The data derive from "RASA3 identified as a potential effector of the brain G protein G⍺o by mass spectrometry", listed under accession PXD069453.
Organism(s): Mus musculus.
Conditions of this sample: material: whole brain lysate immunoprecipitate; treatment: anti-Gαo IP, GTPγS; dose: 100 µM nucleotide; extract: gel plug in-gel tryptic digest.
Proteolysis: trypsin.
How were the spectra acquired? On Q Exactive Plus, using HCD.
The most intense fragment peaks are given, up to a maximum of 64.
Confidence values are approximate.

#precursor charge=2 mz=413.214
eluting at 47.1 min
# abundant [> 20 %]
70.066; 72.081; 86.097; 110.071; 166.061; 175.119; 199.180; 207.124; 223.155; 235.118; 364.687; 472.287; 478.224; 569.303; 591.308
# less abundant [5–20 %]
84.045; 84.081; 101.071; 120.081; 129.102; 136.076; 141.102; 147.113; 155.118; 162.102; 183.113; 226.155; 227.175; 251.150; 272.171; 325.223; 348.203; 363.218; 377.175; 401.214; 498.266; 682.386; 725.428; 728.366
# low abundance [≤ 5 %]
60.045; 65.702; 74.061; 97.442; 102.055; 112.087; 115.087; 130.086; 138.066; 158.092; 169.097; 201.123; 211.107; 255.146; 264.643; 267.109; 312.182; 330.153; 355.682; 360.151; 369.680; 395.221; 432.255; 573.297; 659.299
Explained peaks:
m/z 60.05: imm(S)
m/z 70.07: imm(P)
m/z 86.10: imm(L/I)
m/z 110.07: imm(H)
m/z 112.09: imm(R-NH3)
m/z 158.09: y1-NH3
m/z 175.12: y1
m/z 255.15: y2-NH3
m/z 267.11: b2
m/z 272.17: y2
m/z 472.29: y4
Hits:
- (ac)-HSSSLPR	unlikely